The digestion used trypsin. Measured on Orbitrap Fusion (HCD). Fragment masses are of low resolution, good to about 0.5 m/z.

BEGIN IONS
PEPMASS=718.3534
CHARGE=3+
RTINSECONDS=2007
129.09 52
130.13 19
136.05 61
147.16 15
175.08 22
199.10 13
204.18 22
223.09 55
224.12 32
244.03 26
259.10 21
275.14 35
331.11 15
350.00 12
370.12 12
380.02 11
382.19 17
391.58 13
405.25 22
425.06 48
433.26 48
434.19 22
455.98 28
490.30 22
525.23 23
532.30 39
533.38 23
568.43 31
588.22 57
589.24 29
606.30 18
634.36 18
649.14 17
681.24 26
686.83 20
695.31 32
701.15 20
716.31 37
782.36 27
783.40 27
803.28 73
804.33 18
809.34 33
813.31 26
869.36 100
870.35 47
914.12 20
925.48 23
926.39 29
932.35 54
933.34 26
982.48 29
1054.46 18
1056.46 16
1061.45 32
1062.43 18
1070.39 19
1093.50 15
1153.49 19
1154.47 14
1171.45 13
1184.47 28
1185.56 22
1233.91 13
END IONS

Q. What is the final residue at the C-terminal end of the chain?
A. Lysine, written K.

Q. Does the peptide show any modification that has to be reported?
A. The answer is no.

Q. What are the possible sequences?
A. GPARPSDGATSSSLSSYVSAAGK (confident, 99%)

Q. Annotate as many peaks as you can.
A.
- 129.09: y1-H2O
- 136.05: Y immonium
- 147.16: y1
- 204.18: y2
- 275.14: y3
- 370.12: b8++
- 382.19: b4
- 405.25: b9++
- 433.26: y5
- 455.98: b10++
- 490.30: b11-H2O++
- 532.30: y6
- 681.24: b7
- 695.31: y7
- 782.36: y8
- 809.34: b9
- 869.36: y9
- 870.35: y9 isotope
- 982.48: y10
- 1153.49: b13-H2O
- 1154.47: b13-H2O isotope
- 1171.45: b13

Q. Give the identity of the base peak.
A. mz=869.36; ion=y9; description=the last 9 residues (SSYVSAAGK), charge 1+

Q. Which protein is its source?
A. Protein CDV3 homolog B (cdv3-b, A4PB26), residues 35 to 57 (not unique: other genes encoding it, 2).

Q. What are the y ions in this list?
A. y1, y2, y3, y5, y6, y7, y8, y9 and y10.

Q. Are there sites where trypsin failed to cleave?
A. There are none.